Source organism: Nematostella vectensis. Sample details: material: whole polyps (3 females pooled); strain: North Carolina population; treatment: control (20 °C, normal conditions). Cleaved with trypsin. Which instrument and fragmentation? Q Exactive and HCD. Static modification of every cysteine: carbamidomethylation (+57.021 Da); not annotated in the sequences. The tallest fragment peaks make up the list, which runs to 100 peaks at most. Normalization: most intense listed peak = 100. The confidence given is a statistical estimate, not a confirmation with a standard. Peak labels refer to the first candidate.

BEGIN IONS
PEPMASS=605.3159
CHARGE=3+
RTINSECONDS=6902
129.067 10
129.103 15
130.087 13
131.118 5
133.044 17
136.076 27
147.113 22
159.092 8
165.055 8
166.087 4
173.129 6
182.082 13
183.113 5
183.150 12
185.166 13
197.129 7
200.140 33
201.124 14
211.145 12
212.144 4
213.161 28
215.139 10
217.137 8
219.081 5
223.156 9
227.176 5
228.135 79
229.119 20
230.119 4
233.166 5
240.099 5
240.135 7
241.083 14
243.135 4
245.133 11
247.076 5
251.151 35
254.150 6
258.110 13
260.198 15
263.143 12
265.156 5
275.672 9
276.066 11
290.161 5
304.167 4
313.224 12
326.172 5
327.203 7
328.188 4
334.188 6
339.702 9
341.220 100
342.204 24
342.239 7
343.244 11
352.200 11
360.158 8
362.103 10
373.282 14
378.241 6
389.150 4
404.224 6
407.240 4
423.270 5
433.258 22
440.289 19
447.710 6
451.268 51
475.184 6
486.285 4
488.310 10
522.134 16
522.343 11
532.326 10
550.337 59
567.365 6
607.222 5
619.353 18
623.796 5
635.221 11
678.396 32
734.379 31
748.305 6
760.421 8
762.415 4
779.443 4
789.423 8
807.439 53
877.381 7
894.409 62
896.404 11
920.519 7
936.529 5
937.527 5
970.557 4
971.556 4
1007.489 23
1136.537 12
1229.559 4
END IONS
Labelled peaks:
- 147.113: y1
- 260.198: y2
- 373.282: y3
- 488.310: y4
- 619.353: y5
- 734.379: y6
- 894.409: y7
- 447.710: y7²⁺
- 1007.489: y8
- 1136.537: y9
- 251.151: b2
- 352.200: b3
- 451.268: b4
- 550.337: b5
- 275.672: b5²⁺
- 678.396: b6
- 339.702: b6²⁺
- 807.439: b7
- 404.224: b7²⁺
- 920.519: b8
- 129.103: y1-H2O
- 130.087: y1-NH3
- 877.381: y7-NH3
- 623.796: y10-H2O²⁺
- 334.188: b3-H2O
- 433.258: b4-H2O
- 532.326: b5-H2O
- 789.423: b7-H2O
- 223.156: a2
- 423.270: a4
- 522.343: a5
- 779.443: a7
- 173.129: internal TV-CO
- 183.113: internal TV-H2O
- 197.129: internal LT-H2O
- 200.140: internal VQ-CO
- 201.124: internal TV
- 215.139: internal LT
- 219.081: internal DM-CO
- 227.176: internal LL
- 228.135: internal VQ
- 229.119: internal DL
- 240.099: internal QE-H2O
- 243.135: internal EL
- 247.076: internal DM
- 258.110: internal QE
- 276.066: internal CD
- 327.203: internal VVQ
- 342.204: internal DLL
- 360.158: internal MDL
- 362.103: internal DMD
- 389.150: internal LCD
- 475.184: internal DMDL
- 522.134: internal CDMD
- 133.044: imm C(cam)
What it could be:
#1 HLTVVQELCDMDLLK [0.99]
Mods: only the fixed ones
Elemental formula: C78H132N20O25S2
Mass error: +8.0 ppm
Intensity explained: 66%
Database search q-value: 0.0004
Protein: Vitellogenin (NEMVEDRAFT_v1g205229, A7S177)
Protein's organism: Nematostella vectensis
Observed mass: 1812.926 Da
Residues the ladder does not order: H1-L2